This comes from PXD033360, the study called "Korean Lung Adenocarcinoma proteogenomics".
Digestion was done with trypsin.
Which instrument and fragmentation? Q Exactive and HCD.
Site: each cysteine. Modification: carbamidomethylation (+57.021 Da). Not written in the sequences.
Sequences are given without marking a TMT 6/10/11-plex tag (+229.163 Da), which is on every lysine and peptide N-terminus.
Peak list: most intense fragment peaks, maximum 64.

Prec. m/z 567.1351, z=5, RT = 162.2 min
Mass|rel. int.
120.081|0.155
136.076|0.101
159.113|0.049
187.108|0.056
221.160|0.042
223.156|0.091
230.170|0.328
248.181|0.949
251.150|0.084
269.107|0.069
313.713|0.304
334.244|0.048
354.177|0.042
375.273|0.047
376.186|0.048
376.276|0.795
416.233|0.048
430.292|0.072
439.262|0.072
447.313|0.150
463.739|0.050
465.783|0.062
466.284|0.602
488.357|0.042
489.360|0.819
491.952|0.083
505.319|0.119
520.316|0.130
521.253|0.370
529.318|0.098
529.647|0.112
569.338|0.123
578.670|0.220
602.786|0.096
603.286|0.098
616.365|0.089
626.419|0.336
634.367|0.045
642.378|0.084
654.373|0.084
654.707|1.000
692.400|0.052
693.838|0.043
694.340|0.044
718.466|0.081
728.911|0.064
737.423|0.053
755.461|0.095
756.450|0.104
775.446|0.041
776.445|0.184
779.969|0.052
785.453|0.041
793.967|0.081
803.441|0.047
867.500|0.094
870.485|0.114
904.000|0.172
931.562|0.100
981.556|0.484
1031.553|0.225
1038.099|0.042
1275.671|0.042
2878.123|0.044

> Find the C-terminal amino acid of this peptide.
Lysine, symbol K.

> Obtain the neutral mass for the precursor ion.
2830.639 Da, calculated as (m/z − 1.00728) × 5.

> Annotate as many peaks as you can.
654.707: b14+++
489.360: y2+
376.276: y1+
466.284: b5++
981.556: b14++
626.419: y3+
230.170: intact tag
313.713: y3++
578.670: b12+++
120.081: immonium F
529.647: b11+++
931.562: b5+
867.500: b12++
223.156: HL-CO internal
616.365: b13+++
251.150: HL internal
491.952: b10+++
793.967: b11++
439.262: b8+++
269.107: MH internal
728.911: b10-NH3++
737.423: b10++
692.400: b15+++
376.186: FLD internal
634.367: y14+++
1038.099: b15++
785.453: b11-NH3++

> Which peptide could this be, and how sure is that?
TKAGDLRDTGIFLDLMHLK
Probability: 99%
Lower-ranked matches: none
Probable second peptide in the scan: ADLINNLGTIAK (3+, m/z 567.68): b2+ 416.233, y2+ 447.313, b3+ 529.318, y5+ 718.466, b5+ 756.450, b6+ 870.485